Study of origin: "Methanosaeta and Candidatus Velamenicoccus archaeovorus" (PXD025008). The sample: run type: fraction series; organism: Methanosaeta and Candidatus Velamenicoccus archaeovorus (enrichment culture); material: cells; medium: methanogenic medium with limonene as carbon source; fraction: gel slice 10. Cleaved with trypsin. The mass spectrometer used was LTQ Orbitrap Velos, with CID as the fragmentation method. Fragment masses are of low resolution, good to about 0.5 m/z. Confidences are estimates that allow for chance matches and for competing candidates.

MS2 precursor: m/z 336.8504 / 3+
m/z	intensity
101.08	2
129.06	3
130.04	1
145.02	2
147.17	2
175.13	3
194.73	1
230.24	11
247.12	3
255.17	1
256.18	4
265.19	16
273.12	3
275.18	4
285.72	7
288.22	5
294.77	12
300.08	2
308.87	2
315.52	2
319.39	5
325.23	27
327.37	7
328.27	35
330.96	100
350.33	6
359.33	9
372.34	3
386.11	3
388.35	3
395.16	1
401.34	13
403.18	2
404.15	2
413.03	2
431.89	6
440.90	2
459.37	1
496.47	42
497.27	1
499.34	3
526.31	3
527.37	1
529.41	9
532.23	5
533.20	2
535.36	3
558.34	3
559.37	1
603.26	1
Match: QYEEAIKK, 99%
PTMs: none
Calculated monoisotopic mass: 1007.5288 Da
Order not fixed by the main ion series: I6-K8
Labelled peaks: y4++ 230.24, y5++ 294.77, prec-H2O+++ 330.96, y6++ 359.33, y3 388.35, b3-H2O 403.18, b3-NH3 404.15, y7++ 440.90, b4-H2O 532.23, b4-H2O isotope 533.20